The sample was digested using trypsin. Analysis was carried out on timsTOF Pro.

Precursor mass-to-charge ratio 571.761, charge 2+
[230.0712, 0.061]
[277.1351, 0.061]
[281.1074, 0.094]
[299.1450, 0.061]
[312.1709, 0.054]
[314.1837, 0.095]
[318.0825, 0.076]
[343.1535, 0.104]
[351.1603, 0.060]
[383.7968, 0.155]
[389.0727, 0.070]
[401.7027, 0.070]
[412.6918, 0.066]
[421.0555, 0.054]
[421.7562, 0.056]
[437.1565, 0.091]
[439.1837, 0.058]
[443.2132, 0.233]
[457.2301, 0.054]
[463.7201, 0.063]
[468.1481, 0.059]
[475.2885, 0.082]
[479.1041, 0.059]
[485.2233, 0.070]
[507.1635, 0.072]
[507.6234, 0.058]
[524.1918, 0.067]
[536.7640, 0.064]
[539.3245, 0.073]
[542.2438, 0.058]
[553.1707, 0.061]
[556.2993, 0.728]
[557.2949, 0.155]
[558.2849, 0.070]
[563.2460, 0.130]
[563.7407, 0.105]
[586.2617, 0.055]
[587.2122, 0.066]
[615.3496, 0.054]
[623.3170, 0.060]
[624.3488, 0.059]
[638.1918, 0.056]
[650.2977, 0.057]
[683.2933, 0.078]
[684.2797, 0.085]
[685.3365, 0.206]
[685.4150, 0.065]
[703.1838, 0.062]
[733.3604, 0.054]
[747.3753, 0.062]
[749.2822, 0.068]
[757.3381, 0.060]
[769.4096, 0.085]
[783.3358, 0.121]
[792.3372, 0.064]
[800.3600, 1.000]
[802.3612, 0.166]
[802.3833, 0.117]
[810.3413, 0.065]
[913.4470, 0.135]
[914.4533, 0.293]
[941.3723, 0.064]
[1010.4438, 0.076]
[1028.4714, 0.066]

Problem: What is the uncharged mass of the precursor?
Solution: Neutral mass: 1141.507 Da; formula: (m/z − 1.00728) × 2.

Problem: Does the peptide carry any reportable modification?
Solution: Modifications to report: none.

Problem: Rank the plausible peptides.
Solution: NDLDELMHR (0.99)

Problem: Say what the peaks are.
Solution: 312.17 [y2]; 443.21 [y3]; 556.30 [y4]; 685.34 [y5]; 800.36 [y6]; 913.45 [y7]; 457.23 [y7++]; 1028.47 [y8]; 230.07 [b2]; 343.15 [b3]; 783.34 [y6-NH3]; 563.25 [p-NH3++]

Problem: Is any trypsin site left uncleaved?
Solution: No site was missed.

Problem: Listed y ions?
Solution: y2, y3, y4, y5, y6, y7 and y8.

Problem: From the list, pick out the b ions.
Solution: b2 and b3.

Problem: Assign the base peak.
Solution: It is y6 at m/z 800.3600: the last 6 residues (DELMHR), charge 1+.